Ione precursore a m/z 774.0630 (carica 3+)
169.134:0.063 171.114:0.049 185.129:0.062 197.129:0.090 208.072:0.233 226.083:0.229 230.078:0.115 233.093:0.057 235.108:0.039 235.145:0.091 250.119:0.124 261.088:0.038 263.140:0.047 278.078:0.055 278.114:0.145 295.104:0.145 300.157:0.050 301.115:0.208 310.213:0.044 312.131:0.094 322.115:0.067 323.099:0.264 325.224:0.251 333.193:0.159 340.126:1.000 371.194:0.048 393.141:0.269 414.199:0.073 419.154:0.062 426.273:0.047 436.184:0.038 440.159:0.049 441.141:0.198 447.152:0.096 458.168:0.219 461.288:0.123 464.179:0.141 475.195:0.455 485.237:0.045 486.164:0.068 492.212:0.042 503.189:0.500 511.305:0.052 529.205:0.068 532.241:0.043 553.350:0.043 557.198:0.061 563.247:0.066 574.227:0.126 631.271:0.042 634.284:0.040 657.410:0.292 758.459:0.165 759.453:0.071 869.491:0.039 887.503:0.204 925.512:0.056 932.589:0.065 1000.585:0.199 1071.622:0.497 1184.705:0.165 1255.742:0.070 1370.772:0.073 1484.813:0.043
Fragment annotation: y2 +WK (333.193); y3 +K (461.288); y5 +PV (657.410); y6 +T (758.459); y7 +E (887.503); y8 +I (1000.585); y9 +A (1071.622); y10 +I (1184.705); y11 +A (1255.742); y12 +D (1370.772); y13 +N (1484.813); b2 +(pyro)-QN (226.083); b3 +N (340.126); b4 +Y (503.189); b5 +A (574.227); y7-H2O (869.491); b2-H2O (208.072); b3-H2O (322.115); b3-NH3 (323.099); b4-NH3 (486.164); b5-NH3 (557.198); a3 (312.131); a4 (475.195); int. PV-CO (169.134); int. AV (171.114); int. AI (185.129); int. PV (197.129); int. ND (230.078); int. YA (235.108); int. VY-CO (235.145); int. NY-CO (250.119); int. VY (263.140); int. NY (278.114); int. DAI (300.157); int. NDA (301.115); int. PVK (325.224); int. DAIA (371.194); int. YND (393.141); int. NDAI (414.199); int. TPVK (426.273); int. YNDA (464.179); int. VYND (492.212); int. PVKW (511.305)
Leading candidate: (pyro)-QNNYAVYNDAIAIETPVKWK
Confidence in the match: high, 99%
Modifications: cyclisation to pyroglutamate on the N-terminus
Monoisotopic mass: 2319.1535 Da
Precursor error: +5.9 ppm
Matched intensity: 82%
Protein match: Putative Nitrite oxidoreductase, cytochrome c containing membrane subunit (NITMOv2_3640, A0A0K2GHE3)

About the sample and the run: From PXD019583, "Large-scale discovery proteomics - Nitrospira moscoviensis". Taxonomy: Nitrospira moscoviensis. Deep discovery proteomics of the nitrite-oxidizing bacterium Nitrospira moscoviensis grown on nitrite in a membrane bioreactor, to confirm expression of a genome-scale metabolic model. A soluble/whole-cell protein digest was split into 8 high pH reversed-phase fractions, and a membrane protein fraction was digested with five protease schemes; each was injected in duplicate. Sample conditions: strain: M-1; genome: NZ_CP011801.1; material: cells; medium: NOB mineral salts medium with nitrite; setting: membrane bioreactor, steady state; extract: membrane protein fraction (DDM solubilised). The digest was prepared with trypsin. Analysis was carried out on Q Exactive.